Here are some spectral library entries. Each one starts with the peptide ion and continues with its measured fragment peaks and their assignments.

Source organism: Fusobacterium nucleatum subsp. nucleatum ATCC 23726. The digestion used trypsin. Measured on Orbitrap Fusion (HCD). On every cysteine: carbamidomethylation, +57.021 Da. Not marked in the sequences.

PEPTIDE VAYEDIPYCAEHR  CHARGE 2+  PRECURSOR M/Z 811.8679
[
	1452.624   3 <y11>
	1289.562   7 <y10>
	1160.522   11 <y9>
	1045.495   12 <y8>
	932.411   100 <y7>
	915.386   7 <y7-NH3>
	914.400   2 <y7-H2O>
	872.381   3
	841.401   2
	835.358   6 <y6>
	776.317   1
	775.327   1
	758.299   3 <int PYCAEH>
	730.307   1
	672.294   5 <y5>
	655.270   1 <y5-NH3>
	646.314   1
	621.240   2 <int PYCAE>
	592.269   2
	578.250   7 <b5>
	564.271   2
	560.242   1 <b5-H2O>
	550.250   1 <a5>
	533.232   1
	532.247   1
	523.251   1 <y8 2+>
	512.260   3 <y4>
	493.232   2
	479.182   9 <int AYED>
	466.709   5 <y7 2+>
	463.222   3 <b4>
	441.221   2 <y3>
	439.221   1
	429.205   1
	421.159   2 <int PYC>
	415.185   2
	408.143   29 <int YED>
	399.225   1
	390.133   1 <int YED-H2O>
	364.153   3 <int AYE>
	358.163   2 <int EDI>
	334.178   5 <b3>
	328.188   2
	312.179   13 <y2>
	295.153   2 <y2-NH3>
	293.115   10 <int YE>
	289.156   3
	265.120   4 <int YE-CO>
	261.124   1 <int PY>
	252.147   2
	245.078   3 <int ED>
	239.176   2
	235.109   6 <int AY>
	233.130   2 <int PY-CO>
	229.119   1 <int DI>
	207.113   5 <int AY-CO>
	201.124   2 <int DI-CO>
	175.119   7 <y1>
	173.455   2
	171.113   6 <b2>
	169.097   1
	143.118   4 <a2>
	136.076   25 <Imm-Y>
]
Estimated confidence: secure

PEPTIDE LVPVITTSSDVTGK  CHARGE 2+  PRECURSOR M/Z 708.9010
[
	1205.657   14
	1204.639   19 <y12>
	1132.537   6
	1107.603   16 <y11>
	1021.497   10
	1008.522   79 <y10>
	990.509   8 <y10-H2O>
	968.939   6
	943.394   6
	942.913   10
	921.392   6
	920.924   7
	916.470   13
	912.391   10
	911.905   8
	908.425   10
	895.438   73 <y9>
	803.401   4
	801.392   7
	794.391   32 <y8>
	730.416   7
	699.304   5
	693.343   20 <y7>
	690.319   5
	616.387   4
	615.376   12
	606.306   10 <y6>
	605.284   7
	602.831   9 <y12 2+>
	594.317   5 <y12-NH3 2+>
	573.257   5
	563.277   6
	502.296   5
	497.738   5
	494.305   6
	448.197   12
	425.235   4
	411.265   9
	404.253   12 <y4>
	399.200   4
	387.272   20
	310.213   26 <b3>
	305.182   19 <y3>
	276.159   3
	243.136   4
	228.135   6
	224.178   4
	215.139   7 <int IT>
	213.161   16 <b2>
	204.134   7 <y2>
	197.165   8
	197.128   100 <int VP>
	187.143   4 <int IT-CO>
	185.165   36 <a2>
	175.118   17
	173.438   39
	171.113   8
	169.168   4
	169.133   88 <int VP-CO>
	147.113   10 <y1>
	143.119   4
	130.085   4 <y1-NH3>
	129.124   5
	129.102   44 <y1-H2O>
]
Estimated confidence: secure

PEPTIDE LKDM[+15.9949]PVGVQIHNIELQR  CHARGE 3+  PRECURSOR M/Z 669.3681
[
	1503.866   10
	1502.814   10
	1308.705   10
	1306.722   36 <y11>
	1152.624   9
	1150.631   43 <y9>
	1133.612   9 <y9-NH3>
	1039.510   10
	1033.602   11 <b10-CH4SO>
	1022.572   42 <y8>
	985.500   7
	984.521   12 <b9>
	920.503   18
	909.493   100 <y7>
	892.457   11 <y7-NH3>
	882.951   11 <y15 2+>
	856.455   9 <b8>
	851.460   21 <y15-CH4SO 2+ M+1>
	850.955   16 <y15-CH4SO 2+>
	825.443   10 <y14 2+>
	793.445   20 <y14-CH4SO 2+>
	772.434   93 <y6>
	755.407   11 <y6-NH3>
	753.421   8
	751.928   80 <y13 2+>
	743.916   9
	743.405   15 <y13-NH3 2+>
	703.408   13 <y12 2+>
	664.322   8
	659.380   14
	658.390   31 <y5>
	653.867   27 <y11 2+>
	648.364   13 <prec-CH4SO 3+ M+1>
	648.031   9 <prec-CH4SO 3+>
	645.344   8 <y11-NH3 2+>
	631.678   16 <y16 3+>
	625.354   9 <y10 2+>
	610.334   9
	599.279   7
	594.365   9 <int PVGVQI>
	567.313   9 <y9-NH3 2+>
	545.307   31 <y4>
	504.252   11 <b4>
	481.276   11 <int PVGVQ>
	459.193   8 <int DM[+15.9949]PV>
	455.250   27 <y7 2+>
	440.252   12 <b4-CH4SO>
	419.166   12
	416.263   18 <y3>
	357.212   18 <b3>
	355.160   9
	353.215   9
	325.224   11
	285.158   11 <int GVQ>
	272.127   8
	263.070   25 <int DM[+15.9949]>
	254.154   9
	242.187   20 <b2>
	226.119   8
	197.129   8 <int PV>
	182.044   14
	175.119   26 <y1>
	173.456   22
	169.133   17 <int PV-CO>
]
Estimated confidence: secure